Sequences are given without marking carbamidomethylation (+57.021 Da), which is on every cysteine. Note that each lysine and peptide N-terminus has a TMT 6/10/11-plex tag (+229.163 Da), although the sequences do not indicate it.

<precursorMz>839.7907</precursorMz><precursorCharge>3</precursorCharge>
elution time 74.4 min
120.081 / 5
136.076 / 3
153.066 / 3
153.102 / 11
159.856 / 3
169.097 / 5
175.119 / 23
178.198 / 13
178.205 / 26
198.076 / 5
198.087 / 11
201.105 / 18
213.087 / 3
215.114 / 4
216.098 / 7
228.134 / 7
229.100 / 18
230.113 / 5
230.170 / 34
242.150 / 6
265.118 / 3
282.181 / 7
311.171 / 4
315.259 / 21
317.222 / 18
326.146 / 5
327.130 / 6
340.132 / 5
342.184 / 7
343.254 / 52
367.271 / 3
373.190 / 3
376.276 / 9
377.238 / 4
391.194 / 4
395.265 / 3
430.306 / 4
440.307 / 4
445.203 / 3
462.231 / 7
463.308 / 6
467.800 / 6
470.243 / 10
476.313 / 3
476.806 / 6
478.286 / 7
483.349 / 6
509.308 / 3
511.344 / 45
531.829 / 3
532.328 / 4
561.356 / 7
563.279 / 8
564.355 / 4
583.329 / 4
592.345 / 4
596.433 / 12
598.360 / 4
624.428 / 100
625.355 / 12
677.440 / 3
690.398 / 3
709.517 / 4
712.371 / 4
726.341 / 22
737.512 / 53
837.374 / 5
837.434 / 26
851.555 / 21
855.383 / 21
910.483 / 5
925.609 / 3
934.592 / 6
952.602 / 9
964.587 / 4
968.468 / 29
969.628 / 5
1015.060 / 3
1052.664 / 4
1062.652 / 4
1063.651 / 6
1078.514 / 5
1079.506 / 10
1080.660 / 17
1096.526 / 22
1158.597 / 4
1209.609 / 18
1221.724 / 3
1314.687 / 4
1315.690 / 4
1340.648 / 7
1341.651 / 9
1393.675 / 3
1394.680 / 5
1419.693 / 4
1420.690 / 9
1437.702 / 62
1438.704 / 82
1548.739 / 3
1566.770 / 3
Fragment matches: {"y1": 175.119, "y3": 391.194, "y4": 462.231, "y5": 563.279, "y6": 726.341, "y7": 855.383, "y8": 968.468, "y9": 1096.526, "y10": 1209.609, "y11": 1340.648, "y12": 1437.702, "b1": 343.254, "b2": 440.307, "b3": 511.344, "b4": 624.428, "b5": 737.512, "b6": 851.555, "b7": 952.602, "b8": 1080.660, "y4-NH3": 445.203, "y7-H2O": 837.374, "y9-H2O": 1078.514, "y9-NH3": 1079.506, "y12-H2O": 1419.693, "y12-NH3": 1420.690, "y13-NH3": 1548.739, "b7-H2O": 934.592, "b8-H2O": 1062.652, "a1": 315.259, "a3": 483.349, "a4": 596.433, "a5": 709.517, "a8": 1052.664, "int(PA)": 169.097, "int(NT-H2O)": 198.087, "int(PM-CO)": 201.105, "int(NT)": 216.098, "int(LN)": 228.134, "int(PM)": 229.100, "int(TQ)": 230.113, "int(LQ)": 242.150, "int(YT)": 265.118, "int(PAL)": 282.181, "int(PML)": 342.184, "int(MLQ)": 373.190, "int(PALL)": 395.265, "int(QPML)": 470.243, "int(PALLN)": 509.308, "int(PMLQL)": 583.329, "int(PMLQLE)": 712.371, "imm Y": 136.076, "tag ion": 230.170, "y11 isotope": 1341.651, "y12 isotope": 1438.704}
Best hit: IPALLNTQPMLQLEYTATDR (prob. 99%)
Elemental formula: C109[13C]4H186N27[15N]O34S | Explained intensity: 76% | Bond coverage: 18 of 19 | Residues whose order the peaks leave open: T18-D19

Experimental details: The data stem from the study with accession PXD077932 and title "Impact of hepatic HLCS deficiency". The sample was prepared from Mus musculus. The sample: run type: fraction series; material: liver; genotype: Hlcs floxed; time: 24 h fasted; tmt mix: eGFP-injected control and iCre-injected Hlcs liver knockout; fraction: 12. Proteins were proteolysed with trypsin. Acquisition: HCD on Orbitrap Fusion Lumos.